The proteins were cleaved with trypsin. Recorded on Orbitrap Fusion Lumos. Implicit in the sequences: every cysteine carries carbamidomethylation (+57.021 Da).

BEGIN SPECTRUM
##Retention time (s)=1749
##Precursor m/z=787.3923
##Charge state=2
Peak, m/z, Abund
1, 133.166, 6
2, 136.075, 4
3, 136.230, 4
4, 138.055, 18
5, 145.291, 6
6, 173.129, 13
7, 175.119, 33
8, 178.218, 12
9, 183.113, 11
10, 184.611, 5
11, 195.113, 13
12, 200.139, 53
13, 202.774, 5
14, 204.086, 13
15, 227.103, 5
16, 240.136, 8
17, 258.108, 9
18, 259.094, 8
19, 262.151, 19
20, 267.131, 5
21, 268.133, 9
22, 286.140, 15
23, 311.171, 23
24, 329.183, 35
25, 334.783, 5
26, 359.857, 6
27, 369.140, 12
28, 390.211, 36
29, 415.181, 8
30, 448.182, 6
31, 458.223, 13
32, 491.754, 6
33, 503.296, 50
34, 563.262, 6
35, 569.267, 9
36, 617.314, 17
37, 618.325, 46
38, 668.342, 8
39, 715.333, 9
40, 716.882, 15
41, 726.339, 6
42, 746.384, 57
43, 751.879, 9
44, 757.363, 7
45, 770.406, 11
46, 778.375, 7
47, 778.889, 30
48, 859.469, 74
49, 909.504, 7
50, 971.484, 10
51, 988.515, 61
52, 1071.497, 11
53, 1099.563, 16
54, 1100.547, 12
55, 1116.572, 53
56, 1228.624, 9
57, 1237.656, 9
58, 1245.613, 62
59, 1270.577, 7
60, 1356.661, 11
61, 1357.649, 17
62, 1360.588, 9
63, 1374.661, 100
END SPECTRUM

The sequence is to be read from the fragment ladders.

In neutral form, the 2+ precursor at m/z 787.3923 has a mass of 1572.770 Da.

Beginning at water plus a proton (19.018), read the y ions from the C-terminus:
y1 175.119: +156.101 = R
y2 262.151: +87.032 = S
y3 390.211: +128.060 = Q
y4 503.296: +113.085 = L/I
y5 618.325: +115.029 = D
y6 746.384: +128.059 = Q
y7 859.469: +113.085 = L/I
y8 988.515: +129.046 = E
y9 1116.572: +128.057 = Q
y10 1245.613: +129.041 = E
y11 1374.661: +129.048 = E
Last y ion to MH+: 199.12 = possibly A + K (order not shown)

b ions, from the N-terminus, starting at a proton (1.007):
b2 200.139: +199.132 = possibly A + K (order not shown)
b3 329.183: +129.044 = E
b4 458.223: +129.040 = E
b6 715.333: +257.110 = possibly A + W, or E + Q (order not shown)
b? 1071.497: +356.164 = an unassigned stretch

What the steps support is [gap 199.132]EEQELQDLQSR; they leave the rest open. Mass does not tell L from I, so L stands for either.

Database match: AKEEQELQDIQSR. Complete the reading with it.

The gap of 199.132 is AK, calculated 199.132.
Calculated mass 1572.774 Da; observed 1572.770 Da.

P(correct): 99%
Peak labels: {"y1": 175.119, "b2-NH3": 183.113, "b2": 200.139, "int(EQ)": 258.108, "int(EE)": 259.094, "y2": 262.151, "b3-H2O": 311.171, "b3": 329.183, "y3": 390.211, "b4": 458.223, "y4": 503.296, "b5-NH3": 569.267, "y5": 618.325, "b6": 715.333, "y6": 746.384, "y12++": 751.879, "precursor-NH3++": 778.889, "y7": 859.469, "y8-NH3": 971.484, "y8": 988.515, "b9": 1071.497, "y9": 1116.572, "y10": 1245.613, "y11-H2O": 1356.661, "y11-NH3": 1357.649, "y11": 1374.661}